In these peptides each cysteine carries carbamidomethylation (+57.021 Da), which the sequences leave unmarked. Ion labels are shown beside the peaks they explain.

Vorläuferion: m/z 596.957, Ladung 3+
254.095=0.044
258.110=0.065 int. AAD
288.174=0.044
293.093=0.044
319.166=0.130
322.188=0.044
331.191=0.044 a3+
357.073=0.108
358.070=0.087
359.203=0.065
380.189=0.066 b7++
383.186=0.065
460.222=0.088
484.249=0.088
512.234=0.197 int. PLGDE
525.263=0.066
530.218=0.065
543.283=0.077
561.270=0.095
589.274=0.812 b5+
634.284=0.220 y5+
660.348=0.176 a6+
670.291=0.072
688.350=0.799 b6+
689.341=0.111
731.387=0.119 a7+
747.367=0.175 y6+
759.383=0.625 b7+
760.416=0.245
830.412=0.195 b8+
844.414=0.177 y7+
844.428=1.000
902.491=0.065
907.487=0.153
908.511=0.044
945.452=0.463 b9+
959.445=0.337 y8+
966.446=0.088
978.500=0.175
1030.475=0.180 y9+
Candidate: RMATEVAADPLGDEWK (90%)
Formula: C77H121N21O26S | Calculated monoisotopic mass: 1787.8512 Da | Share of listed intensity explained: 60% | Bond coverage: 7 of 15 | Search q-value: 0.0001 | Order not shown by the fragments: R1-E5, G12-K16

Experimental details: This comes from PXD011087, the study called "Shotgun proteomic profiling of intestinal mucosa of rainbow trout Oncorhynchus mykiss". Sample species: Oncorhynchus mykiss. Sample conditions: material: posterior intestinal mucosa; treatment: Yersinia ruckeri biotype 1 (CSF007-82) bath exposure; time: 3 days post exposure; extract: FASP tryptic digest. The digestion used trypsin. What were the spectra measured on? TripleTOF 5600.